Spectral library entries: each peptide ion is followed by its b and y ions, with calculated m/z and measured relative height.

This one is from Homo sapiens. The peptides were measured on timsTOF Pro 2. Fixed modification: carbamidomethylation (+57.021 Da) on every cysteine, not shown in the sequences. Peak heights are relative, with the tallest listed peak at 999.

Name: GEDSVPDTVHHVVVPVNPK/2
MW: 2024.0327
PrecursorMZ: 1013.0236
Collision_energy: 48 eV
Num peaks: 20
244.17 348 y2
302.10 388 b3
358.21 300 y3
389.13 216 b4
457.28 213 y4
488.20 729 b5
554.33 999 y5
653.40 283 y6
752.47 40 y7
851.53 364 y8
900.39 216 b9
988.59 344 y9
1037.45 162 b10
1125.65 287 y10
1174.51 98 b11
1224.72 162 y11
1273.58 213 b12
1372.65 152 b13
1471.72 364 b14
1537.85 230 y14

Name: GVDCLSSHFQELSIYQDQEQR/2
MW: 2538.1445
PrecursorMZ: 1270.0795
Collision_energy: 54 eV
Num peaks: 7
560.28 437 y4
675.31 999 y5
719.30 588 b7
803.36 638 y6
856.36 655 b8
966.43 957 y7
1003.43 982 b9

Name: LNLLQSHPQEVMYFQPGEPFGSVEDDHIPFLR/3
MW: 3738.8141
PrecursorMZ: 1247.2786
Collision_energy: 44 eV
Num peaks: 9
288.20 700 y2
532.32 451 y4
695.86 657 b12^2
782.47 217 y6
806.45 391 b7
814.91 999 y14^2
956.47 483 y17^2
1141.56 386 y9
1259.67 239 b11

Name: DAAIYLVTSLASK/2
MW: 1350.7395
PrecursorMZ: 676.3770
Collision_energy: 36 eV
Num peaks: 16
187.07 370 b2
234.14 652 y2
258.11 486 b3
305.18 435 y3
371.19 629 b4
418.27 375 y4
505.30 259 y5
534.26 592 b5
606.35 328 y6
647.34 462 b6
705.41 948 y7
746.41 444 b7
818.50 999 y8
981.56 837 y9
1094.65 296 y10
1165.68 328 y11

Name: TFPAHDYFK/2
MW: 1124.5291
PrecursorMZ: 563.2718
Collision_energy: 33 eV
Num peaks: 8
457.24 369 y3
554.27 482 b5
572.27 595 y4
709.33 942 y5
780.37 999 y6
832.36 248 b7
877.42 973 y7
979.43 374 b8

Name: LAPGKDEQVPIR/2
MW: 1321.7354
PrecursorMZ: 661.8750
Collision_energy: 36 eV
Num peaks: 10
385.26 315 y3
484.32 563 y4
612.38 490 y5
741.43 999 y6
839.43 650 b8
856.45 597 y7
984.55 436 y8
1035.55 268 b10
1041.57 510 y9
1138.62 664 y10